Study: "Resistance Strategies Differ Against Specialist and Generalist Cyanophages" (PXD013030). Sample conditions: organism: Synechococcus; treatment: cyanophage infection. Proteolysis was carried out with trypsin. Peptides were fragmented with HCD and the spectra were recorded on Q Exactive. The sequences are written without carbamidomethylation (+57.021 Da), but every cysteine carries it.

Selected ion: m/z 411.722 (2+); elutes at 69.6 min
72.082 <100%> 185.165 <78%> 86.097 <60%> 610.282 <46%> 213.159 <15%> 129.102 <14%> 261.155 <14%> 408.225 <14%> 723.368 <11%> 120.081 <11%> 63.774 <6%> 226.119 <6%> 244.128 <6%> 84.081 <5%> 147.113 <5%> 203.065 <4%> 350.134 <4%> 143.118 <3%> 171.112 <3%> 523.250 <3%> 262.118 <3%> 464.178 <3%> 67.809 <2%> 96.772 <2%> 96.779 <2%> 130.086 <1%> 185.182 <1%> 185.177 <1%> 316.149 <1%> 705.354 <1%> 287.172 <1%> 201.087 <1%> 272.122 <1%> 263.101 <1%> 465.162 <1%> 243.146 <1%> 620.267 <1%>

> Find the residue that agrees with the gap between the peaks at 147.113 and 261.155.
Measured gap 114.042 versus residue mass 114.043: a match to asparagine (N).

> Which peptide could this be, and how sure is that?
VLSDFNK
Conf.: 99%

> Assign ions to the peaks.
72.08 Imm-V, 84.08 Imm-K-17, 86.10 Imm-L/I, 120.08 Imm-F, 129.10 y1-18, 130.09 y1-17, 147.11 y1, 185.17 a2, 203.07 internal SD, 213.16 b2, 243.15 y2-18, 244.13 y2-17, 261.16 y2, 262.12 internal FN, 263.10 internal DF, 316.15 internal LSD, 350.13 internal SDF, 408.23 y3, 464.18 internal SDFN, 523.25 y4, 610.28 y5, 705.35 y6-18, 723.37 y6